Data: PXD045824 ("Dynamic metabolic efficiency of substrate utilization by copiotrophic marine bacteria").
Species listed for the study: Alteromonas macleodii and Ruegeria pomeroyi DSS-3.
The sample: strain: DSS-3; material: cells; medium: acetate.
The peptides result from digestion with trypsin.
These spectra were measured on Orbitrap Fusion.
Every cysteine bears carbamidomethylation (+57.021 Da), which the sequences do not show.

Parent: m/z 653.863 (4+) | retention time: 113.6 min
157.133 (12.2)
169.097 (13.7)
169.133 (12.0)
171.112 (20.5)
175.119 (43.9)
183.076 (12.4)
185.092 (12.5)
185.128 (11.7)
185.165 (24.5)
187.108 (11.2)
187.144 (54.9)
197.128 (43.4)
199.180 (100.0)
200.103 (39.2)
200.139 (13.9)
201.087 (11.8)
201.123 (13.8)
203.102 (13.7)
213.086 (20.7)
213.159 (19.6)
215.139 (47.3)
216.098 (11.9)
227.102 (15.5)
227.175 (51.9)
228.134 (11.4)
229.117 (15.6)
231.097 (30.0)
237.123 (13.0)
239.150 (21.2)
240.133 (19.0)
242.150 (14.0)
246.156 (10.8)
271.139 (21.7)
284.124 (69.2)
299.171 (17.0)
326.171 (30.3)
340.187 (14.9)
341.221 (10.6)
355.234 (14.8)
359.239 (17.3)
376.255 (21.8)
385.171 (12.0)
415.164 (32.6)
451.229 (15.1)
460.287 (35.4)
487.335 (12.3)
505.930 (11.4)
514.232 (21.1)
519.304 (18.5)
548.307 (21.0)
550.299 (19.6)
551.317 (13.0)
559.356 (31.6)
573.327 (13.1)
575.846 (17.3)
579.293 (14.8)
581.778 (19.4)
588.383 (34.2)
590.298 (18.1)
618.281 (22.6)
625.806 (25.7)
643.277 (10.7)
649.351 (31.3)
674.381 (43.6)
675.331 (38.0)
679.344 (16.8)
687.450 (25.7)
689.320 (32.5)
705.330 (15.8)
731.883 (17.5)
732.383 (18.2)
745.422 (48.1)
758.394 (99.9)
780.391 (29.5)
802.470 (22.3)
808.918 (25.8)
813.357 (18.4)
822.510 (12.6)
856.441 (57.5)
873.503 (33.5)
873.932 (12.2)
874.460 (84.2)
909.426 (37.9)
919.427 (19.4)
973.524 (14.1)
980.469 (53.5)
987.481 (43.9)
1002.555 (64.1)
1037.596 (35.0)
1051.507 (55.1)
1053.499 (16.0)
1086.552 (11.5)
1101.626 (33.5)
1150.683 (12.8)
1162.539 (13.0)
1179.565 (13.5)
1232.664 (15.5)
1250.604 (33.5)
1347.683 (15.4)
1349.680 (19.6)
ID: LLQKPELTNLLVAQAAEMTGDTKK
Probability correct: 0.99
Mods: none | Formula: C114H198N30O37S | Monoisotopic mass: 2611.4255 Da | Intensity explained: 30% | Cleavages seen: 15 of 23 | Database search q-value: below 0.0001 | Protein match: HemY domain protein (SPO3851, Q5LLS0) | Species: Ruegeria pomeroyi | Observed mass: 2611.423 Da | Order not shown by the fragments: K4-L7, T8-N9, G20-D21, T22-K24
Ion assignments: 376.255 is y3, 548.307 is y5, 649.351 is y6, 780.391 is y7, 909.426 is y8, 980.469 is y9, 1051.507 is y10, 1179.565 is y11, 1250.604 is y12, 625.806 is y12^2, 1349.680 is y13, 675.331 is y13^2, 731.883 is y14^2, 227.175 is b2, 355.234 is b3, 822.510 is b7, 1037.596 is b9, 519.304 is b9^2, 1150.683 is b10, 575.846 is b10^2, 1162.539 is y11-17, 581.778 is y11-17^2, 199.180 is a2, 271.139 is AQA internal, 299.171 is VAQ internal, 340.187 is PEL internal, 341.221 is NLL internal, 732.383 is y14^2 13C